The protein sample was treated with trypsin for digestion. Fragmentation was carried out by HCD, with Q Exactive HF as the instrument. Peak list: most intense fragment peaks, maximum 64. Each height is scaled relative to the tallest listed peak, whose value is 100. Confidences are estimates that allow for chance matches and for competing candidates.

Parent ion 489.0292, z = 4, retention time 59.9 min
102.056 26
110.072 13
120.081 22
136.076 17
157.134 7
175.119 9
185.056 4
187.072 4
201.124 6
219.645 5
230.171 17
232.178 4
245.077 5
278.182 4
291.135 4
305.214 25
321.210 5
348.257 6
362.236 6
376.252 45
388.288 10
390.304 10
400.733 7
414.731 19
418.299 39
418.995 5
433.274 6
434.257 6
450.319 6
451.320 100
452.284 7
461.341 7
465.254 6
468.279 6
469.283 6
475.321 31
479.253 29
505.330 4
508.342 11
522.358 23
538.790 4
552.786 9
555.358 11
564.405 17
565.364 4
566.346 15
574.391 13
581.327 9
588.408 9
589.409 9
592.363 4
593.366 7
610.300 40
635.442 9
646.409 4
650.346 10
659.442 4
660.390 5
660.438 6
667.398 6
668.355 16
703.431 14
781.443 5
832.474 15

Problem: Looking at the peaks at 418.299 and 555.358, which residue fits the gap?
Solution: Observed 137.059, residue mass 137.059, matched to histidine (H).

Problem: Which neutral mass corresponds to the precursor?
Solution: 1952.088 Da, obtained as 4 × (m/z − 1.00728).

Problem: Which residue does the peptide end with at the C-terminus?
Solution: K, that is, lysine.

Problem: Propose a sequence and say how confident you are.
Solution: [TMTpro]-IHSGEEFDVALK[TMTpro]
Probability correct: 99%
Alternatives: n/a

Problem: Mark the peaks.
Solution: E immonium = 102.06, H immonium = 110.07, F immonium = 120.08, b2^2+ = 278.18, whole tag = 305.21, a1 = 390.30, b5^2+ = 414.73, b1 = 418.30, y1 = 451.32, b6^2+ = 479.25, b7^2+ = 552.79, b2 = 555.36, y2 = 564.41, b8^2+ = 610.30, y3 = 635.44